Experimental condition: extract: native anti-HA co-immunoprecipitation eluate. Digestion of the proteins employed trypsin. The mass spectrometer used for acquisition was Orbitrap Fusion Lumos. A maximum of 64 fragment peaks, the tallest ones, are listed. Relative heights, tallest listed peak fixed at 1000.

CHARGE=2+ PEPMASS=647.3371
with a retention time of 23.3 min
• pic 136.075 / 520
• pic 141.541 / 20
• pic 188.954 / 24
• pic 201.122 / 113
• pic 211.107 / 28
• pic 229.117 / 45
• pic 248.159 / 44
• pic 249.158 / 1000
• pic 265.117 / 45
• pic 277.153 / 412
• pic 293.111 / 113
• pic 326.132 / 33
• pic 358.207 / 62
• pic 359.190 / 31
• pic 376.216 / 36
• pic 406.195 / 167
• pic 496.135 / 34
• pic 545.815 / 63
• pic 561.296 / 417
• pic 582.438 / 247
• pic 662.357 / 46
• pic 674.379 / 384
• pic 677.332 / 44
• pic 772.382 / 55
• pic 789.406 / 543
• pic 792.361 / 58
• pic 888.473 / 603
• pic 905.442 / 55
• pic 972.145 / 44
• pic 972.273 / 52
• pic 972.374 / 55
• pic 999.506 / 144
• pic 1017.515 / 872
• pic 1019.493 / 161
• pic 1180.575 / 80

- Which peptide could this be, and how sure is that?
  LYEVDLGQQTK
Confidence: very high

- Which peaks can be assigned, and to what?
  a(2)+ 249.158, y(9)+ 1017.515, y(8)+ 888.473, y(7)+ 789.406, immonium Y 136.075, y(5)+ 561.296, b(2)+ 277.153, y(6)+ 674.379, b(3)+ 406.195, y(9)-H2O+ 999.506, int(EV-CO) 201.122, int(YE) 293.111, y(10)+ 1180.575, y(3)-H2O+ 358.207, b(7)-H2O+ 772.382, int(EV) 229.117, int(YE-CO) 265.117, y(2)+ 248.159, y(3)+ 376.216, y(3)-NH3+ 359.190, int(EV-H2O) 211.107